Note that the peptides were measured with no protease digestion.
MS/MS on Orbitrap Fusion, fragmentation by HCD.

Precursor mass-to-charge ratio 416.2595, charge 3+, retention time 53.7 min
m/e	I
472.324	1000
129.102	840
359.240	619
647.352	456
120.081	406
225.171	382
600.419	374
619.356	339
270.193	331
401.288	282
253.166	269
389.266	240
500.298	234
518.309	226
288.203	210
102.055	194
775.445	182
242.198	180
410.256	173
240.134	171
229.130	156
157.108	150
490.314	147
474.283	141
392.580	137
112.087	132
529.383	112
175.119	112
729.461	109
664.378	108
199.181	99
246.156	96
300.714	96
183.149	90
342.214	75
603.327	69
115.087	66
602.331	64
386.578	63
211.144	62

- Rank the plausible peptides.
  RLFTEKILRA (confidence 0.99)

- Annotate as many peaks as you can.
  472.32 y_4, 359.24 y_3, 647.35 b_5, 120.08 imm F, 600.42 y_5, 619.36 a_5, 270.19 b_2, 253.17 b_2-NH3, 389.27 a_3, 500.30 b_4-H2O, 518.31 b_4, 102.06 imm E, 775.45 b_6, 242.20 a_2, 410.26 parent-H2O³⁺, 229.13 y_2-NH3, 490.31 a_4, 112.09 imm R-NH3, 729.46 y_6, 246.16 y_2, 300.71 y_5²⁺, 342.21 y_3-NH3

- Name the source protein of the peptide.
  Little elongation complex subunit 2 (ICE2, Q659A1), residues 172 to 181.

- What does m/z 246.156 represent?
  Assignment for m/z 246.156: y_2, i.e. the last 2 residues (RA), charge 1+.

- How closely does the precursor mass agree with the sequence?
  The theoretical value, m/z 416.2592, yields a relative error of +0.7 ppm.